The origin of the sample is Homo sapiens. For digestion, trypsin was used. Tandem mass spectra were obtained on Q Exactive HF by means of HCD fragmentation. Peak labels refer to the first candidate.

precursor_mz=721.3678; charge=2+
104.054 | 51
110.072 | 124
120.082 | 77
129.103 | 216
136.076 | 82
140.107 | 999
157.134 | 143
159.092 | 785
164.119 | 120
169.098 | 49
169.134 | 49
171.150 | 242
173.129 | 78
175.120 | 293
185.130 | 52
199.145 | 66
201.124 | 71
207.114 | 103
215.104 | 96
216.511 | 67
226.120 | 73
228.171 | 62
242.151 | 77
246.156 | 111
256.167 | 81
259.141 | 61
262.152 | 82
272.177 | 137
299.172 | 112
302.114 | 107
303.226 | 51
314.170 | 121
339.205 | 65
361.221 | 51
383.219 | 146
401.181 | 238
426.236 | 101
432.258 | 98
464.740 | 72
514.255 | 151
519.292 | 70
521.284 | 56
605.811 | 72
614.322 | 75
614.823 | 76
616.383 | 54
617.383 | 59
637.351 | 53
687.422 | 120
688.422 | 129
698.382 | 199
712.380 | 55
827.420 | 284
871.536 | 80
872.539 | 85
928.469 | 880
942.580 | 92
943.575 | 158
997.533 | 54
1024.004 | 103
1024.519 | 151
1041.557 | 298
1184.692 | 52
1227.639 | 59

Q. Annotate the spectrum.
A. 175.120 y1 +R, 246.156 y2 +A, 383.219 y3 +H, 514.255 y4 +M, 698.382 y5 +K(+56.03), 827.420 y6 +E, 1041.557 y8 +LT, 521.284 y8^2+, 1227.639 y9 +W, 614.322 y9^2+, 215.104 b2 +VD, 401.181 b3 +W, 928.469 b7, 464.740 b7^2+, 1024.519 y8-NH3, 605.811 y9-NH3^2+, 302.114 int DW, 314.170 int EK(+56.03), 104.054 immonium M, 110.072 immonium H, 159.092 immonium W, 614.823 y9^2+ isotope

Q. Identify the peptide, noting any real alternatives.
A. {"VDWLTEK(+56.03)MHAR": "90%"}

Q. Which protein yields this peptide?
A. Eukaryotic initiation factor 4A-I (EIF4A1, P60842), residues 285 to 295; the same sequence is also encoded elsewhere (other genes: 1).